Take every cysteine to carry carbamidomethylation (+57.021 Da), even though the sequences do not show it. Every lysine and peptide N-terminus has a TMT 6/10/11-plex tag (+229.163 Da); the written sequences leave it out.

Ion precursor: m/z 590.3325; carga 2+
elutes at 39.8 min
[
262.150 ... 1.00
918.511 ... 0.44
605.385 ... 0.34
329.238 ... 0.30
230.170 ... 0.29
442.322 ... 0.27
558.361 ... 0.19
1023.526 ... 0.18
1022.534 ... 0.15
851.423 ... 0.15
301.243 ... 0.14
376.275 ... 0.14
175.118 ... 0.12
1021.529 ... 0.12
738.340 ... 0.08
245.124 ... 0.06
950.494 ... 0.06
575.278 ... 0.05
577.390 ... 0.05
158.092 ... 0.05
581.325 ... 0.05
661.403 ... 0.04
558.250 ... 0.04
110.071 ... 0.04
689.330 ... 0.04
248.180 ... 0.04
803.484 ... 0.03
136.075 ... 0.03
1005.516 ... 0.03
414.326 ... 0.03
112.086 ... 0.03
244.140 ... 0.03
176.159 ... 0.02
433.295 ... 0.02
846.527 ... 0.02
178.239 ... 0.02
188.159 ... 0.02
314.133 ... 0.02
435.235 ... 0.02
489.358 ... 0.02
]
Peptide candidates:
1. VIYPTDSR - 99%
Mass error: +0.5 ppm; Matched intensity: 75%; Cleavages seen: 6 of 7; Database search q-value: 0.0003; Species: Felis catus; Measured neutral mass: 1178.650 Da; Order taken from the database: P4-T5
Ions assigned: y1 (175.118), y2 (262.150), y5 (575.278), y6 (738.340), y7 (851.423), b1 (329.238), b2 (442.322), b3 (605.385), b5 (803.484), b6 (918.511), y1-NH3 (158.092), y2-H2O (244.140), y2-NH3 (245.124), y5-NH3 (558.250), a1 (301.243), a2 (414.326), a3 (577.390), precursor-H2O++ (581.325), internal PTD (314.133), immonium R-NH3 (112.086), immonium Y (136.075), cleaved tag (230.170)

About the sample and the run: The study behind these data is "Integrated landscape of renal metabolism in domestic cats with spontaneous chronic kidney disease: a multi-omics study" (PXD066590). Species sampled: Felis catus. Recorded for this sample: material: kidney cortex. Enzyme: trypsin. Note that the instrument was Orbitrap Fusion Lumos.